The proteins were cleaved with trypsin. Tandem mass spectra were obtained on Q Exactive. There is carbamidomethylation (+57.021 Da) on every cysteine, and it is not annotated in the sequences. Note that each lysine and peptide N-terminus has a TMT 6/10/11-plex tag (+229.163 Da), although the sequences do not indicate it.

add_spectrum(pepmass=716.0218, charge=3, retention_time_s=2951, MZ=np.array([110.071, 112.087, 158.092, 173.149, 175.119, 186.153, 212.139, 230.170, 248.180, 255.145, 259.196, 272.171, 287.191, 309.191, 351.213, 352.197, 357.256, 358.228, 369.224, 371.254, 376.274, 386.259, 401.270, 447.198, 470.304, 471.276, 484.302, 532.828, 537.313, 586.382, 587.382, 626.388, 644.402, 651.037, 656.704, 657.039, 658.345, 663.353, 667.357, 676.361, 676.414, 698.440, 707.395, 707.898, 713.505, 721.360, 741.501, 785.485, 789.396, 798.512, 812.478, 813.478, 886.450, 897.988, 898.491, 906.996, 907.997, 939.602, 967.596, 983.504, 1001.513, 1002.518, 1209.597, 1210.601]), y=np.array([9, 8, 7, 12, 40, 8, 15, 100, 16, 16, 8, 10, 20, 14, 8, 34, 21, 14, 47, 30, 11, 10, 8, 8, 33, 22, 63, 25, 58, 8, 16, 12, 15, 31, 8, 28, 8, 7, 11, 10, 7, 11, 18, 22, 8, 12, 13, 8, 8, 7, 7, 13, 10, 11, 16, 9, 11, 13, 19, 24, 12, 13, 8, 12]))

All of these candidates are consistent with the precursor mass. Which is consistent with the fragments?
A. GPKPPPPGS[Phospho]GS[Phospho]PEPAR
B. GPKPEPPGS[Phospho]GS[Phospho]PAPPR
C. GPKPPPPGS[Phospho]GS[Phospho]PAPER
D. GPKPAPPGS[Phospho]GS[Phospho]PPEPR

The peptide is GPKPEPPGS[Phospho]GS[Phospho]PAPPR (B). In terms of matched b and y ions, the counts are 5 for A, 10 for B, 5 for C and 5 for D.

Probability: 0.99
Peaks accounted for:
| m/z | ion |
|---|---|
| 112.087 | immonium R-NH3 |
| 158.092 | y1-NH3+ |
| 175.119 | y1+ |
| 230.170 | whole tag |
| 255.145 | y2-NH3+ |
| 259.196 | a1+ |
| 272.171 | y2+ |
| 287.191 | b1+ |
| 351.213 | y3-H2O+ |
| 352.197 | y3-NH3+ |
| 369.224 | y3+ |
| 371.254 | b3++ |
| 484.302 | b5++ |
| 532.828 | b6++ |
| 537.313 | y5+ |
| 663.353 | y7-H3PO4+ |
| 713.505 | a3+ |
| 741.501 | b3+ |
| 939.602 | a5+ |
| 967.596 | b5+ |